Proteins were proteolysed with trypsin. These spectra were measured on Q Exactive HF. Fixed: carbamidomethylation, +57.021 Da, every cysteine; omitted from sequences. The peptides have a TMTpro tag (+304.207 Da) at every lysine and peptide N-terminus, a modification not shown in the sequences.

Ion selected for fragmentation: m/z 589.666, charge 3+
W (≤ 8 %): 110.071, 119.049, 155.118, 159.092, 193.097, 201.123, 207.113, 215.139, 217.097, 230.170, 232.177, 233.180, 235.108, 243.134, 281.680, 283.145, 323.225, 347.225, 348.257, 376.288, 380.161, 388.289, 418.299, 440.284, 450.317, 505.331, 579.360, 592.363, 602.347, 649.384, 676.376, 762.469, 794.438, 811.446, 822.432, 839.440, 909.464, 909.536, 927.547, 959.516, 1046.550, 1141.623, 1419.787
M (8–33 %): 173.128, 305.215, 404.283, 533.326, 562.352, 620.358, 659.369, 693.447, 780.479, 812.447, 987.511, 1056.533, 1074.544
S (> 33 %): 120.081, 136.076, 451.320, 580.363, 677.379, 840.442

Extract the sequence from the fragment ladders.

For the precursor at m/z 589.666 in charge state 3+, the neutral mass is 1765.976 Da.

y series (read from the C-terminus; start 19.018, water plus a proton):
y1 451.320: +432.302 = K(+304.21)
y2 580.363: +129.043 = E
y3 693.447: +113.084 = L/I
y4 780.479: +87.032 = S
y5 927.547: +147.068 = F
Spacing between the final y ion and MH+: 839.44 = residues not identified by this step

In the b series, reading runs from the N-terminus and begins at a proton (1.007):
b1 404.283: +403.276 = V with the terminal +304.21
b2 533.326: +129.043 = E
b3 620.358: +87.032 = S
b4 677.379: +57.021 = G
b5 840.442: +163.063 = Y
b6 987.511: +147.069 = F
b7 1074.544: +87.033 = S
Delta (MH+ - H2O - last b): 674.43 = residues not identified by this step

The peptide VESGYFSLEK is the match, with a theoretical mass of 1765.975 Da. Note that the steps do not separate L from I.

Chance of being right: 99%
Identified fragments:
451.320 → y1
580.363 → y2
693.447 → y3
347.225 → y3++
780.479 → y4
927.547 → y5
404.283 → b1
533.326 → b2
620.358 → b3
677.379 → b4
840.442 → b5
987.511 → b6
1074.544 → b7
562.352 → y2-H2O
281.680 → y2-H2O++
762.469 → y4-H2O
909.536 → y5-H2O
602.347 → b3-H2O
659.369 → b4-H2O
822.432 → b5-H2O
1056.533 → b7-H2O
376.288 → a1
505.331 → a2
592.363 → a3
649.384 → a4
812.447 → a5
959.516 → a6
1046.550 → a7
173.128 → internal SL-CO
201.123 → internal SL
207.113 → internal FS-CO
215.139 → internal LE-CO
217.097 → internal FS-H2O
235.108 → internal FS
243.134 → internal LE
120.081 → imm(F)
136.076 → imm(Y)
305.215 → intact tag